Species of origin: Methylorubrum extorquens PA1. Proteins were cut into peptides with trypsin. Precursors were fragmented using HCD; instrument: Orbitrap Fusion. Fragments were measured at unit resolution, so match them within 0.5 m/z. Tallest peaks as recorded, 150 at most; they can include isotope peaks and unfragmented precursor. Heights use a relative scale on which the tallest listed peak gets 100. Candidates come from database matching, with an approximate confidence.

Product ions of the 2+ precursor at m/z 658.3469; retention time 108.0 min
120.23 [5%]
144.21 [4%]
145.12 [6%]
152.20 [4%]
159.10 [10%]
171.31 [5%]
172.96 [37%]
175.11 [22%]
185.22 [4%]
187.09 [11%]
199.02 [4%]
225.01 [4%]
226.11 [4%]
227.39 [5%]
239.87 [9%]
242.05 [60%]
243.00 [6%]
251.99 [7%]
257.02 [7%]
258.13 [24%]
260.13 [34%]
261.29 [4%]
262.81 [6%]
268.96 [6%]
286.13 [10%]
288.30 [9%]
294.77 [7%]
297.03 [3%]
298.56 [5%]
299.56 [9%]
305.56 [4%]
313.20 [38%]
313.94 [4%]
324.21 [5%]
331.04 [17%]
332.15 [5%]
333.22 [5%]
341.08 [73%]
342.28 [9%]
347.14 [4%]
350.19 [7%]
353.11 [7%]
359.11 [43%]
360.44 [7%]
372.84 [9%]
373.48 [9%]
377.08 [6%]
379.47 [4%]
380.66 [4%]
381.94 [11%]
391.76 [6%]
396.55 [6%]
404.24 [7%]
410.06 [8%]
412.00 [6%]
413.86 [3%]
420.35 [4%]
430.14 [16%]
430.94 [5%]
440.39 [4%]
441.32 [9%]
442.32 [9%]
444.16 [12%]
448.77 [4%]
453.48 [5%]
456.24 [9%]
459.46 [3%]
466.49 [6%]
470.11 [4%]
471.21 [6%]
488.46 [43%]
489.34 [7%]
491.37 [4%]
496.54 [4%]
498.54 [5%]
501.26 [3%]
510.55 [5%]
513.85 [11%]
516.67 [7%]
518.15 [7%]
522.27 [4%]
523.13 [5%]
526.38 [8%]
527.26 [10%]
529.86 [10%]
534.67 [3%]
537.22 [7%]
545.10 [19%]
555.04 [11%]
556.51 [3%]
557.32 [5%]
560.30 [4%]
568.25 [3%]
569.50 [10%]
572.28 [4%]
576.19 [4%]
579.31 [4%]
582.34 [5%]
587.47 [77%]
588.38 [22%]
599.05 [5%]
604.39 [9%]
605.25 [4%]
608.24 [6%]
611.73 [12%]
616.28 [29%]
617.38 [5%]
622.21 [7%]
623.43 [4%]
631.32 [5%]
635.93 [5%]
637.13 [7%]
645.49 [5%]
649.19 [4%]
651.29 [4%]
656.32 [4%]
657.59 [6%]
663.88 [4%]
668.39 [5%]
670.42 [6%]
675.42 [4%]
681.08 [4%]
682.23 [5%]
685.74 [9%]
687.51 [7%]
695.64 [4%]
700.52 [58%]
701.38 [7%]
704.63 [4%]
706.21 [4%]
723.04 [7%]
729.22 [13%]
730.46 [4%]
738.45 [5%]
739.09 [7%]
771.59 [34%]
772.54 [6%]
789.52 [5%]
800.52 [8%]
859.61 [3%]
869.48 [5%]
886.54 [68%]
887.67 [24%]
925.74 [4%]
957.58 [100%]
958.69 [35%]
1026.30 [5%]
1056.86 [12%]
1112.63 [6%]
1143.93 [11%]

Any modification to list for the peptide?
Yes. Present: carbamylation on the N-terminus.

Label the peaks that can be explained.
y1 +R 175.11
y2 +L 288.30
y4 +EA 488.46
y5 +V 587.47
y6 +L 700.52
y7 +A 771.59
y8 +D 886.54
y9 +A 957.58
y10 +V 1056.86
b1 +[+43.0058]-E 172.96
b2 +S 260.13
b4 +VA 430.14
b5 +D 545.10
b6 +A 616.28
b7 +L 729.22
b2-H2O 242.05
b5-H2O 527.26
a1 145.12
a3 331.04
b3-H2O or y3-H2O 341.08
b3 or y3 359.11
y4 isotope 489.34
y5 isotope 588.38
b6 isotope 617.38
y7 isotope 772.54
y8 isotope 887.67
y9 isotope 958.69

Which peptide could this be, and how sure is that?
[+43.0058]-ESVADALVEALR
Reliability: 0.90
Could also be: -

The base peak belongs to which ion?
The m/z 957.58 peak is y9, meaning the last 9 residues (ADALVEALR), charge 1+.

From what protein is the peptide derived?
Glutamine--fructose-6-phosphate aminotransferase [isomerizing] (glmS, A0AAX3WDS7), residues 11 to 22.

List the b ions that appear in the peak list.
b1, b2, b4, b5, b6 and b7.